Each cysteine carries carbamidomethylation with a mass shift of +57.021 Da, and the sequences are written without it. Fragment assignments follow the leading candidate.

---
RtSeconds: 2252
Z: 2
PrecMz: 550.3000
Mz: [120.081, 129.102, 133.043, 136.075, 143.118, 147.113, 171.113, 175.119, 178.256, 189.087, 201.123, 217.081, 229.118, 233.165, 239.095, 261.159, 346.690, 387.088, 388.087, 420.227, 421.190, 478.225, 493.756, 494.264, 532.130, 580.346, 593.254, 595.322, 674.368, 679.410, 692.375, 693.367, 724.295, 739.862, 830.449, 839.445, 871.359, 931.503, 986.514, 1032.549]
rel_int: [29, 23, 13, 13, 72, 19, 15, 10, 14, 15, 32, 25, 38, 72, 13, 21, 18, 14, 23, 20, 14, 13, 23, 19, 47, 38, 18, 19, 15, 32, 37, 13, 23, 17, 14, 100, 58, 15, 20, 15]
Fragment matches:
- 120.081: imm(F)
- 129.102: y1-H2O
- 133.043: imm(C(cam))
- 147.113: y1
- 233.165: a2
- 261.159: b2
- 420.227: y7^2
- 421.190: b3
- 493.756: y8^2
- 580.346: y5
- 679.410: y6
- 839.445: y7
- 986.514: y8
Candidate: LFCVGFTKK (0.99)
Calculated monoisotopic mass: 1098.5896 Da; Error: -3.8 ppm; Backbone bonds with an ion: 5 of 8
Probable co-eluting peptide: VEFMDDTSR (2+, m/z 550.24): y1 175.119, b2 229.118, y4 478.225, y5 593.254, y6 724.295, y7 871.359

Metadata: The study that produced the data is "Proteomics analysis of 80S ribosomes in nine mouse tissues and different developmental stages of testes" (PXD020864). This sample is of Mus musculus origin. Recorded for this sample: material: testis; time: adult; extract: 80S ribosome (monosome) proteins. The digesting enzyme was trypsin. The peptide ions were fragmented by HCD; the mass spectrometer was Orbitrap Fusion Lumos.